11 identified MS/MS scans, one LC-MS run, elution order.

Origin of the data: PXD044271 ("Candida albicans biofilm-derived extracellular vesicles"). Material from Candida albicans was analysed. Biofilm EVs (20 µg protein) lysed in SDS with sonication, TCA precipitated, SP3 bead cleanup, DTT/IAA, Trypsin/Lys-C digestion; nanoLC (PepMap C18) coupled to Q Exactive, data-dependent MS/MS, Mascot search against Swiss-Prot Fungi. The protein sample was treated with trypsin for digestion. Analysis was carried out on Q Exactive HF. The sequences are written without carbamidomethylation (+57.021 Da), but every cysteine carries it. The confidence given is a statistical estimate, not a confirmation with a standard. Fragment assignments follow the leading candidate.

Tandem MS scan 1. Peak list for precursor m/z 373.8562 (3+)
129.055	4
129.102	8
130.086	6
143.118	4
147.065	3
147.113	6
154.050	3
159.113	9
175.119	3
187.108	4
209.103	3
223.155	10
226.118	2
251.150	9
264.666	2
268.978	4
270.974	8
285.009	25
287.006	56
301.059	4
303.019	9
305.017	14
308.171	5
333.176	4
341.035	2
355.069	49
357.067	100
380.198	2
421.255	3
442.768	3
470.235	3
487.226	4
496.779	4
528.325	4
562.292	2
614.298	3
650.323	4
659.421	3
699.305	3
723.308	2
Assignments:
129.10,y1-18
130.09,y1-17
147.11,y1
223.16,a2
251.15,b2
308.17,b3
333.18,y3
421.26,b4
470.24,y4
487.23,b9^2
650.32,b6
699.31,y6
Sequence: HLGLNDHADK (90%)
Elemental formula: C47H74N16O16
Precursor neutral mass: 1118.547 Da
Order not fixed by the main ion series: H1-L2, N5-D6, A8-D9

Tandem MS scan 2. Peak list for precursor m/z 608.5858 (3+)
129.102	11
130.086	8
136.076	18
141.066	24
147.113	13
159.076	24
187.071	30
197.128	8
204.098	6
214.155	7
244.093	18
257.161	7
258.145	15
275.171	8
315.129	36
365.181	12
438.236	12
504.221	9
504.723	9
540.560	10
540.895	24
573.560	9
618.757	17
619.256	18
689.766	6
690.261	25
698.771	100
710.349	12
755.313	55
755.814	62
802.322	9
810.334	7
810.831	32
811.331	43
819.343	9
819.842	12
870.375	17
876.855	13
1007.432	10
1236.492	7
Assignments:
129.10,y1-18
130.09,y1-17
136.08,Y immonium
147.11,y1
159.08,a2
187.07,b2
244.09,internal DQ
257.16,y2-18
258.15,y2-17
275.17,y2
315.13,b3
438.24,y3
504.22,y8^2
504.72,y8^2+i
618.76,y10^2
619.26,y10^2+i
689.77,y11-18^2
690.26,y11-17^2
698.77,y11^2
710.35,y6
755.31,y12^2
755.81,y12^2+i
810.33,y13-18^2
810.83,y13-17^2
811.33,y13-17^2+i
819.34,y13^2
819.84,y13^2+i
870.38,y7
876.86,y14^2
1007.43,y8
Sequence: ADQICNDHCSNAYQK (99%)
Elemental formula: C72H110N24O28S2
Precursor neutral mass: 1822.736 Da
Order not fixed by the main ion series: N6-D7, S10-A12

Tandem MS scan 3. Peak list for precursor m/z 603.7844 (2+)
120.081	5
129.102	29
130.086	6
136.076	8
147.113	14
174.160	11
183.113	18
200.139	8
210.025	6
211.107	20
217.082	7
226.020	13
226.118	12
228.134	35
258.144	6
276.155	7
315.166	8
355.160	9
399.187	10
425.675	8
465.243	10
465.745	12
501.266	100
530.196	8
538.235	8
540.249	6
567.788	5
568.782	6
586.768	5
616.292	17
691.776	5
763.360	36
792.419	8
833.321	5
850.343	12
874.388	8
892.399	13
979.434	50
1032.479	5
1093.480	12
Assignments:
120.08,F immonium
129.10,y1-18
130.09,y1-17
147.11,y1
200.14,a2
211.11,b2-17
217.08,internal SE
226.12,internal PQ
228.13,b2
258.14,y2-18
276.16,y2
315.17,b3
355.16,internal PQE
501.27,y4
538.24,y9-18^2
616.29,y5
763.36,y6
874.39,y7-18
892.40,y7
979.43,y8
1093.48,y9
Sequence: LNSEFDPQEK (99%)
Elemental formula: C52H79N13O20
Precursor neutral mass: 1205.554 Da
Order not fixed by the main ion series: P7-Q8

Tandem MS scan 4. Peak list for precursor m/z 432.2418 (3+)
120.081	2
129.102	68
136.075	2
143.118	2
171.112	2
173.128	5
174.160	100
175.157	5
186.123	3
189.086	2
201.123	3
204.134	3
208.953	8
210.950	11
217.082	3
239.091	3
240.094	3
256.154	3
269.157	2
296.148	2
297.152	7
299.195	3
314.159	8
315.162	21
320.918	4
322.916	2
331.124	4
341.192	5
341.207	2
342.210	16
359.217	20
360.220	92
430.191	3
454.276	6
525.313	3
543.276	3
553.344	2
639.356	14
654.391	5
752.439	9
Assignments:
129.10,y1-18
173.13,a2
186.12,y2-18
201.12,b2
204.13,y2
341.19,y3
454.28,y4
525.31,y5
543.28,b5
639.36,y6
752.44,y7
Sequence: LSENVINALHGK (90%)
Elemental formula: C56H95N17O18
Precursor neutral mass: 1293.704 Da
Order not fixed by the main ion series: L1-S2, E3-V5, G11-K12

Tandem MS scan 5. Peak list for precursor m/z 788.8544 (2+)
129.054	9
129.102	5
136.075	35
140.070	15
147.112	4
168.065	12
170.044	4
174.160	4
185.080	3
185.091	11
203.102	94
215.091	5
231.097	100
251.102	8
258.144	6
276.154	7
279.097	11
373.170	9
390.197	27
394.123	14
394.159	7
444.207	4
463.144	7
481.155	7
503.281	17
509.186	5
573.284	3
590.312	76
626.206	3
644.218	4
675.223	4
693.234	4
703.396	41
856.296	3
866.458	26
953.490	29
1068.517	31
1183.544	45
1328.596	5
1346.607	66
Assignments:
129.10,y1-18
136.08,Y immonium
147.11,y1
203.10,a2
231.10,b2
251.10,internal SY
258.14,y2-18
276.15,y2
279.10,internal YD
373.17,y3-17
390.20,y3
394.12,internal YDD
394.16,b3
444.21,internal SLNE
481.16,internal YDDS
503.28,y4
509.19,b4
573.28,y5-17
590.31,y5
693.23,b6-18
703.40,y6
856.30,b7-18
866.46,y7
953.49,y8
1068.52,y9
1183.54,y10
1328.60,y11-18
1346.61,y11
Sequence: TEYDDSYISLNEK (99%)
Elemental formula: C68H101N15O28
Precursor neutral mass: 1575.694 Da
Order not fixed by the main ion series: T1-E2

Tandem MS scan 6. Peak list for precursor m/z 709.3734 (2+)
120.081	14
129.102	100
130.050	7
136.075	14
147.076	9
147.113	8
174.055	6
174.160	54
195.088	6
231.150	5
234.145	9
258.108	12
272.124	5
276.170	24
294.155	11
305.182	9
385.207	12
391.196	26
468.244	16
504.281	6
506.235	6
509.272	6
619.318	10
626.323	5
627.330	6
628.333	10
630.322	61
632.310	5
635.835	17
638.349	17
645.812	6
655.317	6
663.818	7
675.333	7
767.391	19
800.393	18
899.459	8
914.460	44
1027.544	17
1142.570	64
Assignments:
120.08,F immonium
129.10,y1-18
136.08,Y immonium
147.11,y1
234.15,y2
276.17,b2
305.18,y3
391.20,b3
468.24,y4
504.28,b4
635.84,y11^2
638.35,y6
767.39,y7
914.46,y8
1027.54,y9
1142.57,y10
Sequence: FKDIFEGLYASK (99%)
Elemental formula: C68H100N14O19
Precursor neutral mass: 1416.732 Da
Order not fixed by the main ion series: G7-L8

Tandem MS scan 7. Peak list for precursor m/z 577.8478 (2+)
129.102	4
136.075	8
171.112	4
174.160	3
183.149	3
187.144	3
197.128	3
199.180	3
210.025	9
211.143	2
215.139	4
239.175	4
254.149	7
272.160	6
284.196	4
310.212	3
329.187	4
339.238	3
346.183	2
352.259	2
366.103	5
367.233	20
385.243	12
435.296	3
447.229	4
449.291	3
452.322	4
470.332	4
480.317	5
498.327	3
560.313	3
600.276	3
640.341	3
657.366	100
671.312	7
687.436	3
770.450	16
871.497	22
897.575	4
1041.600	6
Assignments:
171.11,b2
183.15,internal LP-28
187.14,internal LT-28
197.13,internal LT-18
211.14,internal LP
215.14,internal LT
254.15,internal GLT-18
272.16,internal GLT
284.20,b3
329.19,y6^2
346.18,y3
367.23,b4-18
385.24,b4
447.23,y4
470.33,a5
480.32,b5-18
498.33,b5
560.31,y5
640.34,y6-17
657.37,y6
770.45,y7
871.50,y8
1041.60,y10
Sequence: LGLTLPLTGNR (99%)
Elemental formula: C51H91N15O15
Precursor neutral mass: 1153.681 Da
Order not fixed by the main ion series: G9-R11

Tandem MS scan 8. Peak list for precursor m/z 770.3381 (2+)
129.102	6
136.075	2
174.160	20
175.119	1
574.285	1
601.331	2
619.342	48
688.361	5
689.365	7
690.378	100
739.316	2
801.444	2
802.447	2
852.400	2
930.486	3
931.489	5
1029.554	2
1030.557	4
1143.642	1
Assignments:
175.12,y1
739.32,y6
852.40,y7
Sequence: ESEDNILGDNFMR (90%)
Elemental formula: C63H98N18O25S
Precursor neutral mass: 1538.662 Da
Order not fixed by the main ion series: E1-I6, G8-M12
Another precursor seems to contribute: YSGSLVELPITSDR (2+), giving y6 688.36, y7 801.44, y8 930.49, y9 1029.55

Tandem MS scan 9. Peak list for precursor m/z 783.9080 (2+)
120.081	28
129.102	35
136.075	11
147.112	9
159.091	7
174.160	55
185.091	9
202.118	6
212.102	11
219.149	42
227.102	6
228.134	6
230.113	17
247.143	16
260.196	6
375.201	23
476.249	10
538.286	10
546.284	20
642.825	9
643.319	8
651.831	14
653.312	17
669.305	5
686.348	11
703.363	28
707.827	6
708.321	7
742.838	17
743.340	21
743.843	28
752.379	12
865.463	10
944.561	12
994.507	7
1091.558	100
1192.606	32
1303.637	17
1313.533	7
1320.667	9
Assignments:
120.08,F immonium
129.10,y1-18
136.08,Y immonium
147.11,y1
202.12,internal QT-28
212.10,internal QT-18
219.15,a2
227.10,internal PE
228.13,internal VQ
230.11,internal QT
247.14,b2
260.20,y2
375.20,b3
476.25,b4
538.29,y4
546.28,y9^2
651.83,y11-18^2
653.31,y5
669.31,internal PELVDD
752.38,y6
865.46,y7
994.51,y8
1091.56,y9
1192.61,y10
1303.64,y11-17
1320.67,y11
Sequence: FVQTPELVDDYLK (99%)
Elemental formula: C73H111N15O23
Precursor neutral mass: 1565.801 Da
Order not fixed by the main ion series: F1-V2, D10-Y11

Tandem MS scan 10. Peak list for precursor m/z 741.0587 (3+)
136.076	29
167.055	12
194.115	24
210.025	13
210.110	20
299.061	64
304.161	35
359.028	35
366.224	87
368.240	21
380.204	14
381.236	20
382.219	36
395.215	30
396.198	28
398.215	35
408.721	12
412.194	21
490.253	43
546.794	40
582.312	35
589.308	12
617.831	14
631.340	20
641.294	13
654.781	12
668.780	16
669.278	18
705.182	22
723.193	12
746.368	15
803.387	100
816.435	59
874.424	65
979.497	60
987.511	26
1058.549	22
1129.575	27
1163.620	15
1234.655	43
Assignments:
136.08,Y immonium
304.16,y2
408.72,b7^2
490.25,b8^2
546.79,b9^2
582.31,b10^2
589.31,b5
617.83,b11^2
631.34,y5
746.37,y6
803.39,y7
816.44,b7
874.42,y8
979.50,b8
987.51,y9
1058.55,y10
1129.58,y11
1163.62,b10
1234.66,b11
Sequence: RFDVALNYIAAIAGDLVDER (99%)
Elemental formula: C99H157N27O31
Precursor neutral mass: 2220.154 Da
Order not fixed by the main ion series: R1-A5, L6-N7, L16-D18, E19-R20

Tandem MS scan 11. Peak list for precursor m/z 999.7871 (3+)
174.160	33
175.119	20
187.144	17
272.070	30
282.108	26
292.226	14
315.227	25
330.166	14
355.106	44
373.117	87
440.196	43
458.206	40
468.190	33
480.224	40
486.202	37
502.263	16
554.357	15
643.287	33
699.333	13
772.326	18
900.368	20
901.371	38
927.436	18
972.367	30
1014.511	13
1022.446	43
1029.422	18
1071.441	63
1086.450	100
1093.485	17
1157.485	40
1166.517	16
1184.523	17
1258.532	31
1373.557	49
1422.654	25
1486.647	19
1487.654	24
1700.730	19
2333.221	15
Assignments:
175.12,y1
272.07,b2
330.17,internal TID
355.11,b3-18
373.12,b3
458.21,a4
468.19,b4-18
480.22,y4
486.20,b4
643.29,y5
772.33,y6
901.37,y7
972.37,b8
1022.45,y9-64
1029.42,y8
1071.44,b9
1086.45,y9
1093.49,y10-64
1157.49,y10
1166.52,b10-18
1184.52,b10
1258.53,y11
1373.56,y12
1422.65,y13-64
1486.65,y13
1487.65,y13+i
1700.73,y15
Sequence: [Gln->pyro-Glu]-QCTIDDQQVLLDVLDTAGQEEYSAM[Oxidation]R (99%)
Elemental formula: C124H197N33O49S2
Precursor neutral mass: 2996.339 Da
Order not fixed by the main ion series: Q1-C2, D5-Q8, D12-V13, S23-M25